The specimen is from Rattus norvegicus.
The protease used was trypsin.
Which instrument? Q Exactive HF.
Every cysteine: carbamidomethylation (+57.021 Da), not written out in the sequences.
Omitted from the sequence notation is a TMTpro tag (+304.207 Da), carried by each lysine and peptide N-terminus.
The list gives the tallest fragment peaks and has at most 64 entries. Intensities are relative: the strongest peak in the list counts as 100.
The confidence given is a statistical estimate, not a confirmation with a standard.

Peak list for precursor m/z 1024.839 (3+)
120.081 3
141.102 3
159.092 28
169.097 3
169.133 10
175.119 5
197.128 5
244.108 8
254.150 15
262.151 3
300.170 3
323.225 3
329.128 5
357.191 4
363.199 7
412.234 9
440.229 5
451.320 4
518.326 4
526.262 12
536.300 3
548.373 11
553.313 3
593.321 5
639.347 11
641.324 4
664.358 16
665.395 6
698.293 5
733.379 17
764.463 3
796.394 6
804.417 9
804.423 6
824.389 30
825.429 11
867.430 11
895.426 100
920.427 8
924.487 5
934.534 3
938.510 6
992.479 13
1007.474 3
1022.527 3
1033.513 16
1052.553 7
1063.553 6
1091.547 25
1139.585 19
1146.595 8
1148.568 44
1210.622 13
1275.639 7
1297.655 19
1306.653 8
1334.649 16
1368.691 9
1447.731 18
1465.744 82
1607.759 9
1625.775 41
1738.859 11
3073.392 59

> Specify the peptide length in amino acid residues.
Peptide length = 26 residues.

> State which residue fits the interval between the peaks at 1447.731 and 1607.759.
Peak-to-peak difference 160.028; matches cysteine (C) with carbamidomethylation, residue mass 160.031.

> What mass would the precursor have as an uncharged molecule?
Neutral mass: 3071.495 Da; formula: (m/z − 1.00728) × 3.

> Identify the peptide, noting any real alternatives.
{"GSSGACAPVGWLCPASASNLWLYTSR": "99%"}

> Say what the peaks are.
b7 895.426, y13 1465.744, b10 1148.568, y14 1625.775, b6 824.389, imm. W 159.092, b9 1091.547, y11 1297.655, y9 1139.585, b12 1447.731, y13++ 733.379, b11 1334.649, b5 664.358, int. PVG 254.150, y10 1210.622, b8 992.479, y4 526.262, y6 825.429, y5 639.347, a7 867.430, y15 1738.859, int. PV-CO 169.133, b13 1607.759, y12 1368.691, int. GW 244.108, a11 1306.653, y3 363.199, y8 1052.553, a6 796.394, y7 938.510, a9 1063.553, b4 593.321, int. CAP 329.128, int. PV 197.128, int. PVGW 440.229, y1 175.119, int. GWL 357.191, int. AP 169.097, int. AP-CO 141.102, b3 536.300, y2 262.151, int. PVGWL 553.313, int. WL 300.170

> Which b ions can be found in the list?
b3, b4, b5, b6, b7, b8, b9, b10, b11, b12 and b13.

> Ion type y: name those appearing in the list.
y1, y2, y3, y4, y5, y6, y7, y8, y9, y10, y11, y12, y13, y14 and y15.

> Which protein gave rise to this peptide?
Cadherin EGF LAG seven-pass G-type receptor 2 (Celsr2, A6HV01), residues 46 to 71.